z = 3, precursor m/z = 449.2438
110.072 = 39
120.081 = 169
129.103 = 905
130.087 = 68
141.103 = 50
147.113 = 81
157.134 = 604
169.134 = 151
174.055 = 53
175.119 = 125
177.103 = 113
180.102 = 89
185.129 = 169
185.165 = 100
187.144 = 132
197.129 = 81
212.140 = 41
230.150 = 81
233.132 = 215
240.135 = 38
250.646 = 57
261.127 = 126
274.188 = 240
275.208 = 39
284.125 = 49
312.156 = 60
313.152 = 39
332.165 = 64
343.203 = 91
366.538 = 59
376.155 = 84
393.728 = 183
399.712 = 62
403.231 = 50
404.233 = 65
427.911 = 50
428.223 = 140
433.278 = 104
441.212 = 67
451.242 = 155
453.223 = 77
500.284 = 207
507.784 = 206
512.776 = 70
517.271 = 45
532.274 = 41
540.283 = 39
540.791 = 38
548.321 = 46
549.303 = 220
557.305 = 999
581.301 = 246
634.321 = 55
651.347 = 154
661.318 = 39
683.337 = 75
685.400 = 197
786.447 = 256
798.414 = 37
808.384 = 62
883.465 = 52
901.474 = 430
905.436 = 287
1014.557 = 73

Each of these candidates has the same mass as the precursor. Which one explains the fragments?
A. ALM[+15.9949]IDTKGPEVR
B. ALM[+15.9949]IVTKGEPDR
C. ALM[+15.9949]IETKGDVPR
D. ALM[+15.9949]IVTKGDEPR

The answer is A, ALM[+15.9949]IDTKGPEVR.

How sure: secure
Fragment assignments: {"a2": 157.13, "y1": 175.12, "b2": 185.13, "internal-TK-H2O": 212.14, "internal-TK": 230.15, "internal-LM[+15.9949]-CO": 233.13, "y4++": 250.65, "internal-LM[+15.9949]": 261.13, "y2": 274.19, "internal-GPE": 284.13, "b3": 332.17, "y6++": 343.20, "internal-M[+15.9949]ID": 376.16, "y7++": 393.73, "y3": 403.23, "prec-CH4SO+++": 427.91, "y8++": 451.24, "y4": 500.28, "y9++": 507.78, "y5-NH3": 540.28, "y10-CH4SO++": 549.30, "y5": 557.31, "y10++": 581.30, "b6": 661.32, "y6": 685.40, "y7": 786.45, "y8-H2O": 883.47, "y8": 901.47, "y9": 1014.56}